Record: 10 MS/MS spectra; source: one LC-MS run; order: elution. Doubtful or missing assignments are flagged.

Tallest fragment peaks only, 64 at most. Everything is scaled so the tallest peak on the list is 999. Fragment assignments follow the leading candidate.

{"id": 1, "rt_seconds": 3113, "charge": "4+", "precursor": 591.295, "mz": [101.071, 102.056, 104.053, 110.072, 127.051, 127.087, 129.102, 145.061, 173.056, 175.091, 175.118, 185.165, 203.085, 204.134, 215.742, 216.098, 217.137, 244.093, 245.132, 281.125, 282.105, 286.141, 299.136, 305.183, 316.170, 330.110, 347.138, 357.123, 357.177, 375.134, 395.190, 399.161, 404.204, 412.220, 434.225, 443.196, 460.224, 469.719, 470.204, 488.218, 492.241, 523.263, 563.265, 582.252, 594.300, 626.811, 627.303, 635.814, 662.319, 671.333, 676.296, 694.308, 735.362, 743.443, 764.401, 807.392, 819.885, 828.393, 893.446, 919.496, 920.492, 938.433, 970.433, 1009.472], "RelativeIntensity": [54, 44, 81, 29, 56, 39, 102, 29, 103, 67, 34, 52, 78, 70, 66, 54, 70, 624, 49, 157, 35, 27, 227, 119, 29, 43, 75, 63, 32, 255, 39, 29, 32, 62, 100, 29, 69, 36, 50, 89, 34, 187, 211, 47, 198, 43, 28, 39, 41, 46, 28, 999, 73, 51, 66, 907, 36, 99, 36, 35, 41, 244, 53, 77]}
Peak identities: 594.300 (y5); 523.263 (y4); 828.393 (b16²⁺); 735.362 (b14²⁺); 764.401 (y7); 101.071 (Imm-Q); 470.204 (b5); 671.333 (b13²⁺); 102.056 (Imm-E); 626.811 (b12-H2O²⁺); 635.814 (b12²⁺); 819.885 (b16-NH3²⁺); 893.446 (y8); 175.118 (y1); 399.161 (b4); 110.072 (Imm-H); 627.303 (b12-NH3²⁺)
Best hit: SSHSAPIRPSYSAQEGLAGYQR (prob. 90%)
Theoretical neutral mass: 2361.1462 Da
Bond coverage: 10 of 21
Protein's organism: Mus musculus
Precursor neutral mass: 2361.151 Da
Termini: one end was not made by the enzyme
Stretches of unproven order: S1-S4, P6-S12, G19-Q21

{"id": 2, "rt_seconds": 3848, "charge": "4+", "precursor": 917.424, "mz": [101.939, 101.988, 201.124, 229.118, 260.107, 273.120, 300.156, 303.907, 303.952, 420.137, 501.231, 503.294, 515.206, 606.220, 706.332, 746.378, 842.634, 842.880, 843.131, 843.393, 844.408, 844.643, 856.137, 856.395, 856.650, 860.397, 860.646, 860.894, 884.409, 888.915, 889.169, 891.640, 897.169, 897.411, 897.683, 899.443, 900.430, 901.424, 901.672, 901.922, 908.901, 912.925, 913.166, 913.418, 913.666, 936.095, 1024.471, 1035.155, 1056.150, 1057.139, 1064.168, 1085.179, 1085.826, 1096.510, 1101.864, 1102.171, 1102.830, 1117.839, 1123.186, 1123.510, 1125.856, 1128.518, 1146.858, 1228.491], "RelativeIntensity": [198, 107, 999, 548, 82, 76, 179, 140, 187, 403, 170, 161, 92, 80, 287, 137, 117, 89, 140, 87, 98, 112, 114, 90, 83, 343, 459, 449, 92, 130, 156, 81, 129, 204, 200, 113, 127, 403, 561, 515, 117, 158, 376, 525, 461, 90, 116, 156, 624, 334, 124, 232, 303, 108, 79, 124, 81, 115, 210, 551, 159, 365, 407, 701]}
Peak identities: 201.124 (a2); 1056.150 (y26³⁺); 901.672 (precursor-CH4SO⁴⁺ M+1); 1123.510 (b10-NH3); 229.118 (b2); 913.418 (precursor-NH3⁴⁺ M+1); 901.922 (precursor-CH4SO⁴⁺ M+2); 913.666 (precursor-NH3⁴⁺ M+2); 860.646 (y29⁴⁺ M+1); 860.894 (y29⁴⁺ M+2); 1146.858 (y29³⁺); 901.424 (precursor-CH4SO⁴⁺); 913.166 (precursor-NH3⁴⁺); 1128.518 (y19²⁺); 860.397 (y29⁴⁺); 706.332 (b12²⁺); 1085.179 (y27³⁺); 1123.186 (y28³⁺); 897.411 (y22³⁺); 300.156 (b3); 501.231 (b5); 503.294 (y4); 912.925 (precursor-H2O⁴⁺); 843.131 (y28⁴⁺ M+2); 746.378 (y6); 842.634 (y28⁴⁺); 1096.510 (y19-CH4SO²⁺); 936.095 (b24³⁺); 842.880 (y28⁴⁺ M+1); 843.393 (y7-H2O); 273.120 (internal ANS)
Best hit: DIANSPHELYRN[Deamidated]NYATM[Oxidation]RPDSTEIDQDTINR (prob. 55%); alternatively DIANSPHELYRN[Deamidated]NYATMRP[Oxidation]DSTEIDQDTINR (prob. 25%)
Same sequence; the site is what is uncertain.
Precursor neutral mass: 3665.667 Da

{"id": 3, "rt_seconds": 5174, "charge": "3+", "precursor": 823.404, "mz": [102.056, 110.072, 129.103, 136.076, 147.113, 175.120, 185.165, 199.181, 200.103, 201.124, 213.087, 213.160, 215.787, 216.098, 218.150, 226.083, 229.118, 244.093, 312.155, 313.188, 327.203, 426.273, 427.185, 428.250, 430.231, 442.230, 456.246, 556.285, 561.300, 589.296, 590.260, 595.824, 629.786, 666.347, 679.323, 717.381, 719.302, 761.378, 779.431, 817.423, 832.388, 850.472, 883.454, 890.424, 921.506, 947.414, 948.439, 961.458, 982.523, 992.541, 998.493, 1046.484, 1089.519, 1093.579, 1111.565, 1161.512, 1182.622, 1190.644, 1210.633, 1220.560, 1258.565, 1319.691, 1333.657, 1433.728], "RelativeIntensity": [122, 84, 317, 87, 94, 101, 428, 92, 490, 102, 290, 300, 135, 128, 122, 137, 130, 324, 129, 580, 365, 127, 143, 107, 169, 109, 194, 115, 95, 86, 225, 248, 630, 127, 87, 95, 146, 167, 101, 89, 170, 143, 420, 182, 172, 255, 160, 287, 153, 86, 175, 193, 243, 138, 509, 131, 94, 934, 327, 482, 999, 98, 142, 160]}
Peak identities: 1258.565 (y11); 629.786 (y11²⁺); 1111.565 (b11); 883.454 (b9); 1210.633 (b12); 129.103 (y1-H2O); 947.414 (y8); 590.260 (y5); 1046.484 (y9); 832.388 (y7); 430.231 (y4); 761.378 (y21³⁺); 982.523 (b10); 719.302 (y6); 427.185 (internal PDVD); 1161.512 (y10); 312.155 (internal VPD); 218.150 (y2); 102.056 (Imm-E); 556.285 (b11²⁺); 442.230 (b9²⁺); 428.250 (b4); 201.124 (y2-NH3); 147.113 (y1); 679.323 (y12²⁺)
Best hit: GELKGPSVDVEVPDVDLEC[Carbamidomethyl]PDAK (prob. 99%)
Theoretical neutral mass: 2467.1788 Da
Bond coverage: 15 of 22
Protein's organism: Mus musculus
Precursor neutral mass: 2467.190 Da
Termini: one end was not made by the enzyme
Stretches of unproven order: G1-E2, L3-K4, G5-D9, P20-D21

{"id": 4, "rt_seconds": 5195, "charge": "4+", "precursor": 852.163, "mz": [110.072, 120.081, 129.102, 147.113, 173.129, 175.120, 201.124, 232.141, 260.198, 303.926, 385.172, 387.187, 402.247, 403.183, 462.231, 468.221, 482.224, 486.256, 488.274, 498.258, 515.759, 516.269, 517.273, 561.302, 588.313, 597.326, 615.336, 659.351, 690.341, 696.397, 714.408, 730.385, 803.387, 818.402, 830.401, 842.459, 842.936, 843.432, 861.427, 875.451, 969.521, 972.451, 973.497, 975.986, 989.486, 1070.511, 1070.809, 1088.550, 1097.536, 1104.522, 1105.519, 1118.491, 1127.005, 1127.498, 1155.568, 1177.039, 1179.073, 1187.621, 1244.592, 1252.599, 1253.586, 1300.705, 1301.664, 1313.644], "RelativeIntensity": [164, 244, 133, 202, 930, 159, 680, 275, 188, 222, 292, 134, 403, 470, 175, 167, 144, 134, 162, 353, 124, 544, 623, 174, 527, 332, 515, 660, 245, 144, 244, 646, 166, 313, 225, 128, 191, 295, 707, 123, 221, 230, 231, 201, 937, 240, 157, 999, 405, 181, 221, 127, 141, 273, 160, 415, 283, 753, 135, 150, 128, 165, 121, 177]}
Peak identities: 1097.536 (y19²⁺); 818.402 (y7); 1179.073 (y20²⁺); 690.341 (y6); 830.401 (b7-H2O); 975.986 (y17²⁺); 462.231 (y4); 561.302 (y5); 468.221 (b8²⁺); 110.072 (Imm-H); 175.120 (y1); 1244.592 (b21²⁺); 515.759 (b9-H2O²⁺)
Best hit: VPHYDVHSLYGWSQTRPTYEAVQEVTGER picked at isotope +1 (prob. 90%)
Theoretical neutral mass: 3403.6222 Da
Bond coverage: 10 of 28
Protein's organism: Mus musculus
Precursor neutral mass: 3404.623 Da (M+1 peak)
Stretches of unproven order: V1-S8, G11-W12, S13-A21, T26-E28

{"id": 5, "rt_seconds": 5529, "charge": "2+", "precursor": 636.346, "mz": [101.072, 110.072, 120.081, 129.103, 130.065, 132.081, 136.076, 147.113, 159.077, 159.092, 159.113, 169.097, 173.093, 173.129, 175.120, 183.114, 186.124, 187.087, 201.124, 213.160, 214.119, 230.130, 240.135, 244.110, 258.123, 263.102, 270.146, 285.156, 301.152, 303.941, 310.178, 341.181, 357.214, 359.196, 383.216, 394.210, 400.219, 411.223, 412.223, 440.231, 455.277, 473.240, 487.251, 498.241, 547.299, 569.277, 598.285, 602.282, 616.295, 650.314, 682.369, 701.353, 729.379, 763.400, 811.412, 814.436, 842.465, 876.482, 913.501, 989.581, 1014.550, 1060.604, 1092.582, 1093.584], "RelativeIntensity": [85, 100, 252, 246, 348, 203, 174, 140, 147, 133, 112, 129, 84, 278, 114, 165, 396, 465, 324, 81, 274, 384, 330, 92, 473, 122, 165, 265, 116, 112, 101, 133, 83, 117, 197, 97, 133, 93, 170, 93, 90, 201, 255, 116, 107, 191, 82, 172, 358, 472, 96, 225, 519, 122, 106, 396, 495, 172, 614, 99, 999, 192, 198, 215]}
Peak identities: 1014.550 (y10); 913.501 (y9); 729.379 (y7); 842.465 (y8); 186.124 (y2-H2O); 616.295 (y6); 240.135 (b3-H2O); 487.251 (y5); 129.103 (y1-H2O); 412.223 (b5-H2O); 159.077 (b2); 147.113 (y1); 400.219 (y4); 341.181 (b4-H2O); 359.196 (b4); 301.152 (y3); 598.285 (y6-H2O)
Best hit: ASVTALIESVN[Ammonia-loss]GK (prob. 70%)
Precursor neutral mass: 1270.677 Da

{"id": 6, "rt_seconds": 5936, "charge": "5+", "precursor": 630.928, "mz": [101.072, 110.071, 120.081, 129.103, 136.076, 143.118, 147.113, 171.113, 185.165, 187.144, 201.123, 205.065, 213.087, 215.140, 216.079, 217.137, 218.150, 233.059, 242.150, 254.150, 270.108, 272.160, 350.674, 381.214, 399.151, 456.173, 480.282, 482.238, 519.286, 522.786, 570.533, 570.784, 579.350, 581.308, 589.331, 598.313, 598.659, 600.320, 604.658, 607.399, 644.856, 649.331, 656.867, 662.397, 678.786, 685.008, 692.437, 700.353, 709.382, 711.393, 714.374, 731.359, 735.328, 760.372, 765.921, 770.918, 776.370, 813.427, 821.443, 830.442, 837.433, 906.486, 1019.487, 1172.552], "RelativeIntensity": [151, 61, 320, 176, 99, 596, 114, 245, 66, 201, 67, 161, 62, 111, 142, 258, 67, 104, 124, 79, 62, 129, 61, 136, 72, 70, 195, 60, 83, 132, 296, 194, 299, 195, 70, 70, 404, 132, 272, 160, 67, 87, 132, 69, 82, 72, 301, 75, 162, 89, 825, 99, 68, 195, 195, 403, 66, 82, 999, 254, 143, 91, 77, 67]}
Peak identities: 120.081 (Imm-F); 692.437 (y6); 579.350 (y5); 480.282 (y4); 129.103 (y1-H2O); 837.433 (b14²⁺); 381.214 (y3); 147.113 (y1); 136.076 (Imm-Y); 649.331 (b17³⁺); 813.427 (b7); 201.123 (y2-NH3); 1172.552 (b21²⁺); 218.150 (y2); 110.071 (Imm-H); 350.674 (b6²⁺)
Best hit: KGDHYVLN[Deamidated]GNKFWITNGPDADILVVYAK picked at isotope +2 (prob. 55%); alternatively KGDHYVLNGNKFWITN[Deamidated]GPDADILVVYAK picked at isotope +2 (prob. 20%); alternatively KGDHYVLNGN[Deamidated]KFWITNGPDADILVVYAK picked at isotope +2 (prob. 15%)
Protein's organism: Mus musculus
Precursor neutral mass: 3149.604 Da (M+2 peak)

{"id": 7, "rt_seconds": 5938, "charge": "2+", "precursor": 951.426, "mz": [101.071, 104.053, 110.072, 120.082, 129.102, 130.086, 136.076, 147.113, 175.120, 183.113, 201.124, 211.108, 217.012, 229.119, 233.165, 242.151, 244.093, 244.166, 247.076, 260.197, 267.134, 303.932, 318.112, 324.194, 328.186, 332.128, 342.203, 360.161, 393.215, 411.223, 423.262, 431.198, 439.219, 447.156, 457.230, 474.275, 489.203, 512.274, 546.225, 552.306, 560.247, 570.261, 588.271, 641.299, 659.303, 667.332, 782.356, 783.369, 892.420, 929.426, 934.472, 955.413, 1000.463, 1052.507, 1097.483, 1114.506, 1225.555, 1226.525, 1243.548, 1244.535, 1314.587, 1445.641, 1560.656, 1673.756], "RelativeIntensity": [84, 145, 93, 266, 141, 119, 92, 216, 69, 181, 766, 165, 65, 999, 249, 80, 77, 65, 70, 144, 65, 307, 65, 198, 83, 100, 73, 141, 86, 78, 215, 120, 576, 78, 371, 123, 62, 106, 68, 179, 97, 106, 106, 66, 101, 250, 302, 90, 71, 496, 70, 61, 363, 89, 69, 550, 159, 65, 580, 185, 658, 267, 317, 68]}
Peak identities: 229.119 (b2); 201.124 (a2); 1314.587 (y11); 1243.548 (y10); 439.219 (b4-H2O); 1114.506 (y9); 929.426 (y7); 457.230 (b4); 1000.463 (y8); 1560.656 (y13); 782.356 (y6); 120.082 (Imm-F); 667.332 (y5); 147.113 (y1); 423.262 (y3); 324.194 (b3-H2O); 552.306 (y4); 211.108 (b2-H2O); 104.053 (Imm-M); 260.197 (y2); 129.102 (y1-H2O); 360.161 (internal LDM); 431.198 (internal LDMA); 130.086 (y1-NH3); 588.271 (b5); 570.261 (b5-H2O); 659.303 (b6); 332.128 (internal MAE); 136.076 (Imm-Y); 328.186 (internal VLD); 447.156 (internal DMAE); 244.093 (internal EN); 342.203 (b3); 247.076 (internal DM); 1097.483 (y9-NH3); 641.299 (b6-H2O); 318.112 (internal DMA); 1226.525 (y10-NH3); 955.413 (b9-H2O)
Best hit: EVLDMAENAFDDEYLK (prob. 99%)
Theoretical neutral mass: 1900.8401 Da
Bond coverage: 14 of 15
Protein's organism: Mus musculus
Precursor neutral mass: 1900.837 Da
Termini: one end was not made by the enzyme
Stretches of unproven order: E1-V2

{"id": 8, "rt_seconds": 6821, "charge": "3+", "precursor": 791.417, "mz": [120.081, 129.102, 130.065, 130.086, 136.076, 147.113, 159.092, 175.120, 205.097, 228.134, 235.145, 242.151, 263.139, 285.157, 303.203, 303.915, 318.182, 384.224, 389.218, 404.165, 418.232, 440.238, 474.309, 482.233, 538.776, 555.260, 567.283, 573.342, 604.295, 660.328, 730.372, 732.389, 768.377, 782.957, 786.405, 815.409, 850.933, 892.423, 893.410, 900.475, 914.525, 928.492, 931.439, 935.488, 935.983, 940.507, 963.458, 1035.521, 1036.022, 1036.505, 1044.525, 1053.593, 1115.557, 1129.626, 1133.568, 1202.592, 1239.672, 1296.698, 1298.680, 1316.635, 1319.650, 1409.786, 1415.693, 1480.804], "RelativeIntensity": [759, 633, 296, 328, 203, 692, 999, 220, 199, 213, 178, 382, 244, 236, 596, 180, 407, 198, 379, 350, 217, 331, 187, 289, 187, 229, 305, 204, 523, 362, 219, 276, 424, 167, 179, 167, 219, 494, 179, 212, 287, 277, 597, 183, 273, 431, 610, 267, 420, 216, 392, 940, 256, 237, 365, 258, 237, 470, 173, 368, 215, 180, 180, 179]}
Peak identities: 159.092 (Imm-W); 1053.593 (b9); 120.081 (Imm-F); 147.113 (y1); 129.102 (y1-H2O); 963.458 (y9); 303.203 (y3); 604.295 (y6); 892.423 (y8); 1296.698 (b11); 940.507 (b8); 1036.022 (b18²⁺ M+1); 318.182 (internal FLG); 242.151 (internal GLA); 1133.568 (y11); 660.328 (y12²⁺); 404.165 (b3); 130.086 (y1-NH3); 567.283 (y11²⁺); 482.233 (y9²⁺); 928.492 (y17²⁺); 732.389 (y7); 1035.521 (b18²⁺); 1115.557 (y11-H2O); 1239.672 (b10); 730.372 (b6); 418.232 (y4); 1319.650 (y12); 538.776 (y10²⁺); 1415.693 (y13-NH3); 1409.786 (b12); 1480.804 (b13)
Best hit: C[Pyro-carbamidomethyl]IFLGRPIIWGLAC[Carbamidomethyl]KGEDGVK (prob. 70%)
Precursor neutral mass: 2371.229 Da

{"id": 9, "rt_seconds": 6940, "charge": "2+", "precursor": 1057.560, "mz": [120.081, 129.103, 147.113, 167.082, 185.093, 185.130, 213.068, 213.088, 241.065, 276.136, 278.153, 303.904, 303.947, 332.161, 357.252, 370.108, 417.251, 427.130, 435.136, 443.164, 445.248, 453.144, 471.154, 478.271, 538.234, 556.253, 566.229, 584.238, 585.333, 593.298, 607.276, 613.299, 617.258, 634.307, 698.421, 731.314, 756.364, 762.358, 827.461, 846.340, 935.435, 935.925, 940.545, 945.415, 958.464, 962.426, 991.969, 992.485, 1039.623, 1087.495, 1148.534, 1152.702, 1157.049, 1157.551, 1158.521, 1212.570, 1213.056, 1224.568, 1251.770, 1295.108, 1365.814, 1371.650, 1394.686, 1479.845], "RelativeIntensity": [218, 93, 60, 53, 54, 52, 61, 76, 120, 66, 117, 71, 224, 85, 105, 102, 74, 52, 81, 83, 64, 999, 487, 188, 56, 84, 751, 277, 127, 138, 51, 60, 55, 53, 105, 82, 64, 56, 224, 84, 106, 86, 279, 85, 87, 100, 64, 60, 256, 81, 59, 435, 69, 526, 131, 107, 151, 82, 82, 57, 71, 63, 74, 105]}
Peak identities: 1157.551 (b11-NH3); 1152.702 (y11); 940.545 (y9); 1039.623 (y10); 827.461 (y8); 120.081 (Imm-F); 585.333 (y6); 357.252 (y3); 698.421 (y7); 1479.845 (y14); 962.426 (b9); 129.103 (y1-H2O); 846.340 (b8-NH3); 1251.770 (y12); 1365.814 (y13); 147.113 (y1); 617.258 (b6-H2O)
Best hit: SDFN[Deamidated]GLNNVLVIELGGNPLK (prob. 95%)
Theoretical neutral mass: 2113.1055 Da
Bond coverage: 11 of 19
Protein's organism: Mus musculus
Precursor neutral mass: 2113.105 Da
Stretches of unproven order: S1-L6, G15-N17, P18-L19

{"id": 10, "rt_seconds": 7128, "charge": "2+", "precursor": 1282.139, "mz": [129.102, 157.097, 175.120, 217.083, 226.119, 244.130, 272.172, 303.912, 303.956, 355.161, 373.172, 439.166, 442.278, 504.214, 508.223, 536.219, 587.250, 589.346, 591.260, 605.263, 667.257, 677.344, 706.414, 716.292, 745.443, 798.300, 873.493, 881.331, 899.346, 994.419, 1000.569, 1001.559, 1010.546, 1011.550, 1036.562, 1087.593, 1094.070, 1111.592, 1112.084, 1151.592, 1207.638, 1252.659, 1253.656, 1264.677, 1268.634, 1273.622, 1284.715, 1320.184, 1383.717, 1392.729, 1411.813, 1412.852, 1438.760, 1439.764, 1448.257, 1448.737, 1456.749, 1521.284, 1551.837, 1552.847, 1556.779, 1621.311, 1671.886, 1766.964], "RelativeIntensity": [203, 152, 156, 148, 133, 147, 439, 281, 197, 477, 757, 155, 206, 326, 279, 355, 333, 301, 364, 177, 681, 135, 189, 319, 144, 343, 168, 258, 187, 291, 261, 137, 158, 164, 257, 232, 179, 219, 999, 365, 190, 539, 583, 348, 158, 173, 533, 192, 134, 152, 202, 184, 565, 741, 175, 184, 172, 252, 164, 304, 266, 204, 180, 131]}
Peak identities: 1439.764 (y14 M+1); 667.257 (b6); 1253.656 (y12 M+1); 1438.760 (y14); 1252.659 (y12); 272.172 (y2); 536.219 (b5); 798.300 (b7); 1552.847 (y15 M+1); 589.346 (y5); 994.419 (b9-H2O); 508.223 (a5); 881.331 (b8-H2O); 1111.592 (y21²⁺); 442.278 (y4); 899.346 (b8); 1273.622 (precursor-NH3²⁺); 873.493 (y8); 1011.550 (y9 M+1); 1551.837 (y15); 1010.546 (y9); 175.120 (y1); 439.166 (b4); 244.130 (internal SVG); 745.443 (y7); 226.119 (internal SVG-H2O)
Best hit: C[Pyro-carbamidomethyl]PTPPMMTLISVGGQHQGVFGLPR (prob. 70%)
Precursor neutral mass: 2562.263 Da

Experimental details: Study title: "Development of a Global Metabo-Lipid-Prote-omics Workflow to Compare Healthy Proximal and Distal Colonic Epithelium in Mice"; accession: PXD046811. Origin (species): Mus musculus. Recorded for this sample: genotype: wild type; health: healthy. Proteins were cut into peptides with trypsin. Which instrument and fragmentation? Q Exactive HF-X and HCD.